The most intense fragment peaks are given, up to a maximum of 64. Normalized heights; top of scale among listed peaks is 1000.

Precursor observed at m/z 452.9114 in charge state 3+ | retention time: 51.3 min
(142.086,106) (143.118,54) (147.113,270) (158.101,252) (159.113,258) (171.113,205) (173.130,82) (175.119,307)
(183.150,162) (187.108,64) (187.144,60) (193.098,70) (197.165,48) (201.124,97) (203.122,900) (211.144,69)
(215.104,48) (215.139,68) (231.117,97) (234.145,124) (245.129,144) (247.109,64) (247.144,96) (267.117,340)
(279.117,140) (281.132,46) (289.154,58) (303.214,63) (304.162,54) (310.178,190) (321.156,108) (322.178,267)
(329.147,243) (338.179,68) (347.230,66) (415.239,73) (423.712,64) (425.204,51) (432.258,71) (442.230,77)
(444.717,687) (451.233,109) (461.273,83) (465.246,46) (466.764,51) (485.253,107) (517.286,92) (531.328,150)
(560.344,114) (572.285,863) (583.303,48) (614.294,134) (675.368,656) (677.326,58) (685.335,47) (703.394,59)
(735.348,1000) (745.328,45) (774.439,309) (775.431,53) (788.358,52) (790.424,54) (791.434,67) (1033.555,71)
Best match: KIEPDVHLDYK
How sure: 0.70
Other possibilities: another sequence or form, probability 0.30
Precursor neutral mass: 1355.712 Da
Fragment ions: y1 (147.113), y2 (310.178), y3 (425.204), y5++ (338.179), b5 (583.303), b8++ (466.764)
Likely co-fragmented peptide: MVDVNLSK/2 at m/z 453.24, with b2 (231.117), y2 (234.145), y3 (347.230), y4 (461.273), y5 (560.344), y6 (675.368), y7 (774.439)

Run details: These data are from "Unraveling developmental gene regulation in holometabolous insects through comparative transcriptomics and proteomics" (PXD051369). Source organism: Bombyx mori. Conditions of this sample: material: whole animal; time: pupa, day 3 post-pupation; stage: pupa. The digestion used trypsin. Fragmentation: HCD; instrument: Orbitrap Exploris 480.